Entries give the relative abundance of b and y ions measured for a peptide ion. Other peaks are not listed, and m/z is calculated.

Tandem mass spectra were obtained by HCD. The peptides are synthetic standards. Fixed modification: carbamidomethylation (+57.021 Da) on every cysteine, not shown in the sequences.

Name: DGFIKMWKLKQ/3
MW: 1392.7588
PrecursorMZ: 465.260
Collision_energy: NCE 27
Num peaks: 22
147.076 50 y1
173.056 18 b2
258.679 4 y4++
275.171 13 y2
320.124 22 b3
351.719 4 y5++
388.255 22 y3
417.239 8 y6++
433.208 5 b4
481.286 46 y7++
537.828 100 y8++
560.305 3 b9++
561.303 2 b5
611.362 57 y9++
624.352 20 b10++
639.873 28 y10++
692.344 8 b6
702.430 13 y5
833.470 13 y6
878.423 3 b7
961.565 2 y7
1119.602 3 b9

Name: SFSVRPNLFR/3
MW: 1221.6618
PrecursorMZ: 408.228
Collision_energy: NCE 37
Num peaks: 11
175.119 47 y1
235.108 9 b2
322.187 6 y2
323.687 6 y5++
401.738 8 y6++
435.271 5 y3
451.272 12 y7++
494.788 100 y8++
549.314 7 y4
568.322 7 y9++
646.367 72 y5

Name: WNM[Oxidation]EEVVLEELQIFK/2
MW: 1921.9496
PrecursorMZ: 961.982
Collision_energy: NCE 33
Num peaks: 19
147.113 27 y1
294.181 57 y2
301.130 47 b2
407.265 37 y3
448.165 30 b3
535.324 30 y4
577.208 13 b4
648.408 30 y5
706.250 11 b5
777.451 28 y6
805.319 16 b6
904.387 4 b7
906.493 54 y7
1019.577 98 y8
1118.646 100 y9
1217.714 52 y10
1346.757 28 y11
1475.799 24 y12
1622.835 6 y13

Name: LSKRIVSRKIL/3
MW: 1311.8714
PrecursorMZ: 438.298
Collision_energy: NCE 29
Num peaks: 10
132.102 5 y1
201.123 3 b2
492.837 2 y8++
534.854 8 b9++
556.885 19 y9++
591.396 14 b10++
600.401 100 y10++
616.414 4 y5
715.482 1 y6
828.567 1 y7

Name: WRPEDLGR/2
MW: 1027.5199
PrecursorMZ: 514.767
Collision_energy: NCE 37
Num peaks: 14
175.119 31 y1
232.140 3 y2
342.659 2 b5++
343.188 35 b2
343.677 10 y6++
345.224 89 y3
421.728 7 y7++
460.251 13 y4
569.283 8 b4
589.294 6 y5
684.310 70 b5
686.347 100 y6
797.394 5 b6
854.416 9 b7

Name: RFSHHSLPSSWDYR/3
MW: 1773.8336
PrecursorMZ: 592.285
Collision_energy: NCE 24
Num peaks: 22
175.119 2 y1
333.167 26 b5++
338.182 61 y2
376.683 53 b6++
433.225 56 b7++
455.706 26 y7++
481.751 4 b8++
512.248 3 y8++
525.267 2 b9++
528.268 23 b4
568.783 1 b10++
624.294 15 y10++
639.289 2 y4
665.327 5 b5
719.337 62 b12++
726.321 5 y5
752.359 4 b6
813.353 8 y6
865.443 22 b7
910.405 100 y7
1023.489 11 y8
1110.521 14 y9